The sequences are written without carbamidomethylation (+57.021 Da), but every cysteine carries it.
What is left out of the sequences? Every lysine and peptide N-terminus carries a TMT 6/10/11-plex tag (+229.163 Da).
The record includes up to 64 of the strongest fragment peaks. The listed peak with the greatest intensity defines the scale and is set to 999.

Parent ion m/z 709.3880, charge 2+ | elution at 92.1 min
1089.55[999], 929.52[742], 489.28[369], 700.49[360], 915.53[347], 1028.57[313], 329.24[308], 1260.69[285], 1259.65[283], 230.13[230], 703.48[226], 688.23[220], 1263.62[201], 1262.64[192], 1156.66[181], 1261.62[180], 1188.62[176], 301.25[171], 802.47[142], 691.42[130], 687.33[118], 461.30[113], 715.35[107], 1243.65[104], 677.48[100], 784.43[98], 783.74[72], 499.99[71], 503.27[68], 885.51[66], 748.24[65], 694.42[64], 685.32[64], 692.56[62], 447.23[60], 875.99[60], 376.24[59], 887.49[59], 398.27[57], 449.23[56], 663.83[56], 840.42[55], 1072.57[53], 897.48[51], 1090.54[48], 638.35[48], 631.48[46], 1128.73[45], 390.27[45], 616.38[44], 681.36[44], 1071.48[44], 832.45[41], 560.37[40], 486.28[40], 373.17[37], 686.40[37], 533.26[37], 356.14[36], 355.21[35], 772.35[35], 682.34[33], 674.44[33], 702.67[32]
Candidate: VCPESLLQSR, probability 99%
Molecular formula: C57[13C]4H105N16[15N]O19S
Calculated monoisotopic mass: 1416.7598 Da
Error: +1.2 ppm
Bond coverage: 9 of 9
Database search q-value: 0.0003
Source protein: Inositol 1,4,5-triphosphate receptor associated 2 (IRAG2, Q12912)
Protein positions: 71-80
Protein's organism: Homo sapiens
Residues the ladder does not order: none
Peak identities:
390.27	y3
503.27	y4
616.38	y5
703.48	y6
832.45	y7
929.52	y8
1089.55	y9
329.24	b1
489.28	b2
715.35	b4
802.47	b5
915.53	b6
1028.57	b7
1156.66	b8
1243.65	b9
373.17	y3-NH3
486.28	y4-NH3
685.32	y6-H2O
1071.48	y9-H2O
1072.57	y9-NH3
784.43	b5-H2O
897.48	b6-H2O
301.25	a1
461.30	a2
687.33	a4
887.49	a6
1128.73	a8
700.49	precursor-H2O^2+
1090.54	y9 isotope

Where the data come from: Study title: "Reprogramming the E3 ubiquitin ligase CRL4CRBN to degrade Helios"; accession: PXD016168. Organism: Homo sapiens. Recorded for this sample: run type: fraction series; strain: Jurkat; material: cells; health: T-cell acute lymphoblastic leukemia cell line; time: 4 hours; tmt channels: vehicle (DMSO) x3, ALV1 1 µM, ALV2 1 µM; fraction: 7. The proteins were cleaved with trypsin. Fragmentation was carried out by CID, with Orbitrap Fusion Lumos as the instrument. Low-resolution MS/MS; allow 0.5 m/z on fragment masses.